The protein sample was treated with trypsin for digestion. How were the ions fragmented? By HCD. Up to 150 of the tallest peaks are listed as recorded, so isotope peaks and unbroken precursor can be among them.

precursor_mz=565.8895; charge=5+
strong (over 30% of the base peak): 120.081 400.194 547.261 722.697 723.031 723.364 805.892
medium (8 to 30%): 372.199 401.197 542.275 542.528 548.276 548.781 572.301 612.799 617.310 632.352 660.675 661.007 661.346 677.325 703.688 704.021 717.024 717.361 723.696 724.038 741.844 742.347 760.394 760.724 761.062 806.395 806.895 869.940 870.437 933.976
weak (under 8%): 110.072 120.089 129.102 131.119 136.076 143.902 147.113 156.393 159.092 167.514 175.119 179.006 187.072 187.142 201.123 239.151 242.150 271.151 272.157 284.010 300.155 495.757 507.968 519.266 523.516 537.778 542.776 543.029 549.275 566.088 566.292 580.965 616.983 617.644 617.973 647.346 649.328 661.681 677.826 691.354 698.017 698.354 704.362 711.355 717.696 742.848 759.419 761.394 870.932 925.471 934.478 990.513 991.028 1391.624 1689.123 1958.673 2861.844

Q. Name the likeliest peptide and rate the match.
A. RNEFLGELQKKEEEMRQMFVQR, 0.99

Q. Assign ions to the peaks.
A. 175.12 y1 +R, 548.28 y8^2, 612.80 y9^2 +E, 677.33 y10^2 +E, 741.84 y11^2 +E, 805.89 y12^2 +K, 869.94 y13^2 +K, 933.98 y14^2 +Q, 990.51 y15^2 +L, 660.68 y15^3, 703.69 y16^3 +E, 722.70 y17^3 +G, 760.39 y18^3 +L, 271.15 b2 +RN, 400.19 b3 +E, 547.26 b4 +F, 372.20 a3, 519.27 a4, 187.07 GE internal, 242.15 LQ internal, 300.16 LGE internal, 120.08 immonium F, 401.20 b3 isotope, 548.78 y8^2 isotope, 661.01 y15^3 isotope, 661.35 y15^3 2nd isotope, 661.68 y15^3 3rd isotope, 677.83 y10^2 isotope, 704.02 y16^3 isotope, 704.36 y16^3 2nd isotope, 723.03 y17^3 isotope, 723.36 y17^3 2nd isotope, 723.70 y17^3 3rd isotope, 742.35 y11^2 isotope, 742.85 y11^2 2nd isotope, 760.72 y18^3 isotope, 761.06 y18^3 2nd isotope, 761.39 y18^3 3rd isotope, 806.40 y12^2 isotope, 806.90 y12^2 2nd isotope, 870.44 y13^2 isotope, 870.93 y13^2 2nd isotope, 934.48 y14^2 isotope

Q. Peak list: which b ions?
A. b2, b3 and b4.

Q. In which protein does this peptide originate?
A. Septin-6 (SEPTIN6, Q14141), residues 328 to 349.

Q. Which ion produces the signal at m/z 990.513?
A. Identity of m/z 990.513: y15^2 - the last 15 residues (LQKKEEEMRQMFVQR), charge 2+.

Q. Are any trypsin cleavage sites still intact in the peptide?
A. 4: after R1, K10, K11 and R16.